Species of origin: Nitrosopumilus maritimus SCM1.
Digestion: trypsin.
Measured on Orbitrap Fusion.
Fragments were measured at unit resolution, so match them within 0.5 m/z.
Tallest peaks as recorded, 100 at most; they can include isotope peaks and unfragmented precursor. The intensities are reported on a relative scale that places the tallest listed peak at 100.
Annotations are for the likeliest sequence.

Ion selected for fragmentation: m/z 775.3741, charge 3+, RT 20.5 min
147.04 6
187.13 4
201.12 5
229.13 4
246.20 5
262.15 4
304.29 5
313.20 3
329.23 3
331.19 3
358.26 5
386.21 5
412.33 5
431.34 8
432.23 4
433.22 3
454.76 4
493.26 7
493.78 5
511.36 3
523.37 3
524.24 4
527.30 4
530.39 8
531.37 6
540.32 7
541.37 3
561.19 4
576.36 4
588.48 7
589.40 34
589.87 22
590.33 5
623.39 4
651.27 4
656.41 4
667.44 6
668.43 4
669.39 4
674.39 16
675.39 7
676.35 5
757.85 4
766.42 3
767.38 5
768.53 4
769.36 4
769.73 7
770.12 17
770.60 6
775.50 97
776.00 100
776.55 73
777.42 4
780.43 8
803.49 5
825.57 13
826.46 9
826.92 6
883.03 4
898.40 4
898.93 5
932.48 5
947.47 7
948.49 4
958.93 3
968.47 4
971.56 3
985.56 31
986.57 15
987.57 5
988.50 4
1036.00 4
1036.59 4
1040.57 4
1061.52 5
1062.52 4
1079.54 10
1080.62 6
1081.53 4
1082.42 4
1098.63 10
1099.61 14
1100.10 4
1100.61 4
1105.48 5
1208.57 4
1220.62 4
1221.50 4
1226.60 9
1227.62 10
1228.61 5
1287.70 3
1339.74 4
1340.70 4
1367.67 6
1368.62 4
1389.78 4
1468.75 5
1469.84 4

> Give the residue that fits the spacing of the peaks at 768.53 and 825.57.
The residue matching the gap of 57.04 is glycine (G), residue mass 57.02.

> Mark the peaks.
  147.04 y1
  246.20 y2
  313.20 b3-H2O
  331.19 b3
  431.34 y4
  493.26 y9^2
  530.39 y5
  540.32 b10^2
  623.39 y11^2
  656.41 b6-H2O
  667.44 y6
  674.39 b6
  675.39 b6+i
  768.53 y7
  825.57 y8
  826.46 y8+i
  985.56 y9
  986.57 y9+i
  1061.52 b10-H2O
  1079.54 b10
  1098.63 y10 or y20^2
  1208.57 b11-H2O
  1226.60 b11
  1339.74 b12
  1389.78 y13

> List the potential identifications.
KSDTEITC[Carbamidomethyl]GSFIC[Carbamidomethyl]GTHVGQVK
ID confidence: very strong, 99%